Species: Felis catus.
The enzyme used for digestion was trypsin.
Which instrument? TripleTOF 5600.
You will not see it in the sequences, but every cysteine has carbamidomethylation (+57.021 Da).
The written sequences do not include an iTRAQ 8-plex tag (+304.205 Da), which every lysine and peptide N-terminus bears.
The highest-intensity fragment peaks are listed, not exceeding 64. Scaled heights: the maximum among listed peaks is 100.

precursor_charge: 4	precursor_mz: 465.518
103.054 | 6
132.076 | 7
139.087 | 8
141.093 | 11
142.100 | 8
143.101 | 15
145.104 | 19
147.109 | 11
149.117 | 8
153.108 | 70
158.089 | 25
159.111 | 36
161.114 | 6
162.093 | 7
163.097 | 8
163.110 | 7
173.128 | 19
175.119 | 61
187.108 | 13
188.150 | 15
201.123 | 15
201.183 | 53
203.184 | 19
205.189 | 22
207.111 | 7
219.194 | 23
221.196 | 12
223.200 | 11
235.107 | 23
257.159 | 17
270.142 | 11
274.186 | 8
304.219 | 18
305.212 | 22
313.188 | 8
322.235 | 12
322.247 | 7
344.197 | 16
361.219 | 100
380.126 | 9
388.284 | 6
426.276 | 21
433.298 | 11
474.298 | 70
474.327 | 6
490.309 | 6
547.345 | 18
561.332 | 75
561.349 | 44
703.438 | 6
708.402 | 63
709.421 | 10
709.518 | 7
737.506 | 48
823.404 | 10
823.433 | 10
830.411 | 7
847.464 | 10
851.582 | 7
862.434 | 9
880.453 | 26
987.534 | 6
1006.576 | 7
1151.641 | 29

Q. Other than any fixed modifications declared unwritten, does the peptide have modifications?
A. No, none to report.

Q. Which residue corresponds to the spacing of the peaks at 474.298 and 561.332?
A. For a gap of 87.034, the match is serine (S), with residue mass 87.032.

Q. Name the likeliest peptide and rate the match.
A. KNQGDFSLSVR
Assignment confidence: 99%

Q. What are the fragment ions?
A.
y1 +R: 175.119
y2 +V: 274.186
y3 +S: 361.219
y4 +L: 474.298
y5 +S: 561.332
y6 +F: 708.402
y7 +D: 823.433
y8 +G: 880.453
b1 +K: 737.506
b2^2 +N: 426.276
b3^2 +Q: 490.309
b5 +GD: 1151.641
y1-NH3: 158.089
y2-NH3: 257.159
y3-NH3: 344.197
y8-H2O: 862.434
a1: 709.518
int(SV-CO): 159.111
int(SL-CO): 173.128
int(SV): 187.108
int(SL): 201.123
int(FS-CO): 207.111
int(FS): 235.107
intact tag: 305.212

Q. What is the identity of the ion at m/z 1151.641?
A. That peak, m/z 1151.641, is b5: the first 5 residues (KNQGD), charge 1+.

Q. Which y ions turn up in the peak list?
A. y1, y2, y3, y4, y5, y6, y7 and y8.

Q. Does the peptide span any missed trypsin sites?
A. 1, after K1.

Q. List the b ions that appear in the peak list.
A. b1, b2, b3 and b5.